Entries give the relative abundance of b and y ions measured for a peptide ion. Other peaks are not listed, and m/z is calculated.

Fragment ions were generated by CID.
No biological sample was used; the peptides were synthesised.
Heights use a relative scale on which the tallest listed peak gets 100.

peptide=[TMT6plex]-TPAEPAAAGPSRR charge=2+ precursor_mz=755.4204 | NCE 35
331.220 36 y2
357.704 1 y7++
393.222 1 y8++
428.271 4 b2
441.749 3 y9++
499.308 7 b3
515.305 4 y4
541.789 5 y11++
572.326 8 y5
590.315 39 y12++
628.350 90 b4
643.363 10 y6
668.365 73 b12++
714.401 24 y7
725.403 99 b5
785.438 5 y8
796.440 4 b6
867.477 7 b7
882.490 69 y9
938.514 18 b8
995.536 3 b9
1011.533 6 y10
1082.570 1 y11
1179.623 33 y12
1335.722 100 b12

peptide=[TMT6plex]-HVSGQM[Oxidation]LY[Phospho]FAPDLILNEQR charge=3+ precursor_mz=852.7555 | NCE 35
303.178 3 y2
367.229 3 b1
369.708 2 b5++
432.220 4 y3
443.226 8 b6++
466.298 3 b2
499.768 11 b7++
500.775 2 y8++
546.263 17 y4
549.301 17 y9++
553.330 4 b3
584.820 4 y10++
610.351 3 b4
621.283 49 b8++
658.354 3 y11++
659.347 25 y5
694.817 74 b9++
730.336 100 b10++
738.410 10 b5
772.431 17 y6
778.862 6 b11++
779.869 8 y12++
836.411 15 y13++
885.515 13 y7
892.918 19 b13++
909.928 3 y14++
949.460 27 b14++
973.958 3 y15++
998.529 7 b7
1000.542 5 y8
1002.468 4 y16++
1006.002 9 b15++
1045.984 2 y17++
1063.023 5 b16++
1095.519 2 y18++
1097.595 73 y9
1127.544 8 b17++
1168.632 11 y10
1191.574 10 b18++
1241.559 3 b8
1315.700 9 y11
1388.627 2 b9
1459.664 13 b10
1558.730 2 y12

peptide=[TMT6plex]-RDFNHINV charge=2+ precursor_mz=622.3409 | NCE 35
232.129 1 y2
345.213 3 y3
381.708 2 b4++
386.271 7 b1
429.709 3 y7++
450.238 41 b5++
482.272 5 y4
501.298 16 b2
506.780 42 b6++
563.801 100 b7++
596.315 7 y5
648.367 2 b3
743.383 8 y6
762.410 7 b4
858.410 3 y7
899.469 9 b5
1012.553 4 b6

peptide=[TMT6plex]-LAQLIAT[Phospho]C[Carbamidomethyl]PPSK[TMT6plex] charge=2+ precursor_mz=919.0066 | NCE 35
343.254 13 b1
376.276 33 y1
414.291 12 b2
463.308 3 y2
499.733 3 y6++
535.251 2 y7++
542.350 30 b3
560.361 11 y3
591.793 9 y8++
648.335 2 y9++
655.434 45 b4
657.413 100 y4
712.365 12 y10++
747.883 5 y11++
768.518 54 b5
817.444 94 y5
839.555 50 b6
998.458 6 y6
1020.569 5 b7
1069.495 8 y7
1180.600 9 b8
1182.579 7 y8
1295.663 4 y9
1374.705 2 b10
1423.722 1 y10
1461.737 8 b11
1494.759 6 y11

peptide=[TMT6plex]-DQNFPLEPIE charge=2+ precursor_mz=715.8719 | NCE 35
261.145 2 y2
345.197 5 b1
358.197 44 y3
487.240 5 y4
587.299 3 b3
697.377 37 y6
734.367 41 b4
844.445 1 y7
944.504 10 b6
1073.547 100 b7
1086.547 3 y9

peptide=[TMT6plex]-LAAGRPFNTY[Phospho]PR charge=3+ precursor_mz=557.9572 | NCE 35
175.119 5 y1
272.172 16 y2
343.254 22 b1
349.729 100 b5++
365.650 2 y5++
398.256 3 b6++
414.291 26 b2
439.184 2 y6++
471.790 24 b7++
485.328 25 b3
487.710 25 y7++
515.201 22 y3
528.811 28 b8++
542.350 38 b4
565.761 11 y8++
579.335 31 b9++
594.271 9 y9++
616.249 29 y4
629.790 14 y10++
665.309 56 y11++
698.451 9 b5
700.850 70 b10++
730.292 29 y5
749.376 28 b11++
877.360 10 y6
974.413 50 y7

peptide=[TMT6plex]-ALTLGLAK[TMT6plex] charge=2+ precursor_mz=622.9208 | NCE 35
301.207 61 b1
376.276 63 y1
414.291 69 b2
447.313 76 y2
472.821 8 y7++
515.339 88 b3
560.397 33 y3
617.418 78 y4
628.423 17 b4
685.445 59 b5
730.502 72 y5
798.529 58 b6
831.550 100 y6
869.566 41 b7
944.634 57 y7

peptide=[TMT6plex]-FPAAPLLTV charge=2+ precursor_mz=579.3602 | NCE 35
219.134 37 y2
332.218 12 y3
542.355 81 y5
545.328 12 b3
613.392 12 y6
616.366 94 b4
781.482 6 y8
826.502 44 b6
939.586 100 b7

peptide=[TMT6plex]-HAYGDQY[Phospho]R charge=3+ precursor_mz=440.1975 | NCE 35
175.119 7 y1
184.118 5 b1++
219.637 10 b2++
273.607 5 y3++
301.168 34 b3++
329.679 33 b4++
331.121 11 y4++
359.631 13 y5++
367.229 74 b1
387.193 72 b5++
418.149 46 y2
451.222 6 b6++
476.682 14 y7++
546.207 32 y3
572.737 3 b7++
601.330 16 b3
658.351 8 b4
661.234 26 y4
718.256 100 y5
773.378 5 b5
881.319 8 y6

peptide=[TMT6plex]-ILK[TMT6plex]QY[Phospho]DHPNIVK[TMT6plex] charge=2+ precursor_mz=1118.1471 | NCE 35
343.254 2 b1
376.276 13 y1
456.338 4 b2
475.344 10 y2
588.428 7 y3
702.471 16 y4
718.889 2 b7++
799.524 51 y5
813.596 15 b3
824.437 3 b9++
880.979 7 b10++
890.482 20 y10++
930.513 54 b11++
936.583 76 y6
941.655 8 b4
947.024 9 y11++
1051.610 6 y7
1184.684 2 b5
1294.639 5 y8
1299.711 100 b6
1422.698 2 y9
1436.770 31 b7
1647.866 2 b9
1760.950 4 b10
1779.956 5 y10
1860.018 12 b11

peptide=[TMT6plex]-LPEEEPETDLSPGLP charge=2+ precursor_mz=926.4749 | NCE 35
343.254 3 b1
383.229 21 y4
470.261 6 y5
827.435 18 b5
1025.515 3 y10
1053.530 3 b7
1154.558 3 y11
1269.605 3 b9
1382.689 29 b10
1469.721 100 b11

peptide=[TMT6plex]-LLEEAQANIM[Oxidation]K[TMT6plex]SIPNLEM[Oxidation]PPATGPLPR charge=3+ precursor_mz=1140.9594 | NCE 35
343.254 1 b1
456.338 2 b2
539.330 2 y5
585.381 3 b3
640.378 1 y6
714.424 4 b4
753.393 3 y14++
785.461 3 b5
808.468 2 y8
858.492 6 b11++
902.008 8 b12++
905.520 15 y9
913.519 6 b6
958.550 31 b13++
984.556 4 b7
1007.076 1 b14++
1032.080 4 y17++
1052.556 4 y10
1064.098 2 b15++
1098.599 69 b8
1105.597 3 y18++
1120.640 100 b16++
1181.598 2 y11
1185.161 3 b17++
1211.683 3 b9
1219.161 1 y20++
1254.679 2 y21++
1258.679 6 b18++
1294.682 2 y12
1318.709 2 y22++
1354.227 1 y23++
1355.732 2 b20++
1358.719 1 b10
1418.749 3 y24++
1441.774 23 b22++
1483.270 2 y25++
1505.778 21 y14
1539.812 2 y26++
1618.862 1 y15
1705.894 2 y16
1916.093 2 b13

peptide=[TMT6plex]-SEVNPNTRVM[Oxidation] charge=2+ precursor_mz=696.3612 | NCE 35
265.122 2 y2
317.202 9 b1
421.223 1 y3
446.245 40 b2
522.270 4 y4
538.264 2 y9++
545.313 27 b3
564.304 100 b8++
613.838 73 b9++
636.313 2 y5
659.356 69 b4
733.366 29 y6
756.409 2 b5
847.409 22 y7
870.452 12 b6
946.477 25 y8
971.500 8 b7
1075.520 9 y9
1226.669 1 b9

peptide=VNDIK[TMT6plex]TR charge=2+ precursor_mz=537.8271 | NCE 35
175.119 14 y1
214.119 3 b2
276.167 3 y2
329.146 11 b3
373.758 100 y4++
400.247 3 b5++
431.271 14 y5++
442.230 4 b4
450.771 8 b6++
488.293 18 y6++
633.424 6 y3
746.509 6 y4
799.488 8 b5
861.536 5 y5
900.535 21 b6
975.578 2 y6